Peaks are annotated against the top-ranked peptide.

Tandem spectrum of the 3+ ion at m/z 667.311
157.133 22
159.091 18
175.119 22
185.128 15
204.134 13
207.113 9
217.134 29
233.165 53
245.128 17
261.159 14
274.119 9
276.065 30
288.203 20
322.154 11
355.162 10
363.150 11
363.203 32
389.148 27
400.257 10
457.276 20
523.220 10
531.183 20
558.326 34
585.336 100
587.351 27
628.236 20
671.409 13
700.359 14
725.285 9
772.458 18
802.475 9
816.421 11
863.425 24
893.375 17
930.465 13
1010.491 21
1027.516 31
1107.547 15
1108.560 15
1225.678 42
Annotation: 175.12 = y1, 288.20 = y2, 363.15 = b6²⁺, 363.20 = internal-PPPA, 523.22 = internal-PFYD, 531.18 = b4, 585.34 = y5, 628.24 = b5, 700.36 = y6, 725.29 = b6, 863.43 = y7, 893.38 = b8, 1010.49 = y8, 1107.55 = y9, 1108.56 = y9 13C
Call: DYHDPPPAPFYDPAELR 99%
Elemental formula: C93H126N22O28 | Intensity explained: 41% | Backbone bonds with an ion: 10 of 16 | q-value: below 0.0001 | Taxon: Glycine max | Observed mass: 1998.911 Da | Stretches of unproven order: D1-D4, P7-A8, P13-E15

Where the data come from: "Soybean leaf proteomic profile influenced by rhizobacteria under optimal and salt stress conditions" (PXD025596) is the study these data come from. Source organism: Glycine max. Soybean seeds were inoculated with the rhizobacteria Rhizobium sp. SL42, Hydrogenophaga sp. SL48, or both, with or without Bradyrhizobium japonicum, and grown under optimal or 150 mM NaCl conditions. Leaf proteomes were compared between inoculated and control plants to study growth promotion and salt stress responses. Experimental condition: material: leaf; setting: growth chamber, vermiculite; time: 28 days after planting. The protease here was trypsin. The peptides were measured on Q Exactive HF.